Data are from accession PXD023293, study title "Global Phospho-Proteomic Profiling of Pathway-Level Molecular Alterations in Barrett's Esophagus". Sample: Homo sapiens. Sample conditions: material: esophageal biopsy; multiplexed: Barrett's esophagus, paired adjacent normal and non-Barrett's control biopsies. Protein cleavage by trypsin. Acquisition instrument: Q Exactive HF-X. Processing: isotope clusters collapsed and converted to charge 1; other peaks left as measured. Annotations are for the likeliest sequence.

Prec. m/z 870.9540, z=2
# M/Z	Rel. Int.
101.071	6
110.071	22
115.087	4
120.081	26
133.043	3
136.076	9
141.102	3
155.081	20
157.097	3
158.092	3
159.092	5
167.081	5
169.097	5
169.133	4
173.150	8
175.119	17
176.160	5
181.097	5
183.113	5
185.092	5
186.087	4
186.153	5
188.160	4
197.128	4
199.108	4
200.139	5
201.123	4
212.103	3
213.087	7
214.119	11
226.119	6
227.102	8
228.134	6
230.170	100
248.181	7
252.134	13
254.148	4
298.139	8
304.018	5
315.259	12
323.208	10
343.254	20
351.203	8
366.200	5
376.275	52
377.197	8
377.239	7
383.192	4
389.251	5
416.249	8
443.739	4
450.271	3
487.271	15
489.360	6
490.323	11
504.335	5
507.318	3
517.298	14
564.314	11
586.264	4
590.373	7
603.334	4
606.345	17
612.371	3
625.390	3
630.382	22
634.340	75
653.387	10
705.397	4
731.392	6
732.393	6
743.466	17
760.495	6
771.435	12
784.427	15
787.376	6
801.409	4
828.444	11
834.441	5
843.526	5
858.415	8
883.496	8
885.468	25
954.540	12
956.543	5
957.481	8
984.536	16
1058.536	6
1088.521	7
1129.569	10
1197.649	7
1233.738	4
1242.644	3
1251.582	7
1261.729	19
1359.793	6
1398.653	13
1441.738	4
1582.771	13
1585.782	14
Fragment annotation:
230.170 → tag ion
120.081 → immonium F
343.254 → b1
175.119 → y1
784.427 → b4
1398.653 → y12
954.540 → b6
315.259 → a1
490.323 → b2
653.387 → b3
136.076 → immonium Y
377.197 → y3
858.415 → y8
298.139 → internal PEA
883.496 → b5
957.481 → y9
1088.521 → y10
1251.582 → y11
787.376 → y7
586.264 → y5-NH3
625.390 → a3
158.092 → y1-NH3
Ranked matches:
  [+229.1629]-LFYMVAPSPEAMR - secure, 99%
Modifications: a TMT 6/10/11-plex tag on the N-terminus | Formula: C77[13C]4H126N17[15N]O20S2 | Precursor mass error: -0.4 ppm | Share of listed intensity explained: 31% | Backbone bonds with an ion: 8 of 12 | Source protein: Pleckstrin homology-like domain family B member 3 (PHLDB3, Q6NSJ2) | Measured neutral mass: 1739.893 Da | Order not shown by the fragments: P7-E10, A11-M12